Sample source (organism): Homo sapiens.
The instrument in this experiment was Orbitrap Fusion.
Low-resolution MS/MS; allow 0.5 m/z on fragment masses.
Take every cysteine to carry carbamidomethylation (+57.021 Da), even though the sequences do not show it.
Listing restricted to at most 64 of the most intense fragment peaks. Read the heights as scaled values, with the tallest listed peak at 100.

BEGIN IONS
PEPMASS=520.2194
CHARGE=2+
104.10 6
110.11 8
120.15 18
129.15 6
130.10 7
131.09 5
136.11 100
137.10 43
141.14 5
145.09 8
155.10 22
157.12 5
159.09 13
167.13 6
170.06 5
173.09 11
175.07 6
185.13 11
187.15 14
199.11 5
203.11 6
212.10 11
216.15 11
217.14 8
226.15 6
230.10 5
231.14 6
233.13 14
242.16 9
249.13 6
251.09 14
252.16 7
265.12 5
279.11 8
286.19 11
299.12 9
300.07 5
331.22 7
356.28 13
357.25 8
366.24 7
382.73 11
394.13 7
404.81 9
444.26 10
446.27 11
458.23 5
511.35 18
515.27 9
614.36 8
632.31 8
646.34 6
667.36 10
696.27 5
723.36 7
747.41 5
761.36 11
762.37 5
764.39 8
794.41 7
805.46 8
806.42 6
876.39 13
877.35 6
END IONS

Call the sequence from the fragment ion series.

Neutral mass 1038.424 Da (precursor m/z 520.2194, 2+).

y ions: C-terminus first, starting mass water plus a proton (19.018):
y ion 155.10: +136.08 = a gap that this step does not resolve
y ion 286.19: +131.09 = M
y ion 357.25: +71.06 = A
y ion 444.26: +87.01 = S
y ion 515.27: +71.01 = A
y ion 646.34: +131.07 = M
y ion 761.36: +115.02 = D
y ion 876.39: +115.03 = D
Gap from the last y ion to MH+: 163.04 = Y

Series: b; read from: N-terminus; start: a proton (1.007):
b2 279.11: +278.10 = a gap consistent with D + Y, or F + M, or M + M(+15.99)
b3 394.13: +115.02 = D

Together the steps give YDDMASAM[136.08 Da], with each open stretch written as its mass.

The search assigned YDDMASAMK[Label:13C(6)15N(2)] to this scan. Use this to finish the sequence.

136.08: K[Label:13C(6)15N(2)], 136.109 by calculation
Its calculated mass is 1038.424 Da, and the precursor gives 1038.424.

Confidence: 99%
Interpreted peaks: [(104.10, "imm M"), (155.10, "y1"), (251.09, "a2"), (279.11, "b2"), (286.19, "y2"), (357.25, "y3"), (366.24, "a3"), (394.13, "b3"), (444.26, "y4"), (511.35, "prec-H2O(2+)"), (515.27, "y5"), (646.34, "y6"), (761.36, "y7"), (762.37, "y7 iso1"), (876.39, "y8"), (877.35, "y8 iso1")]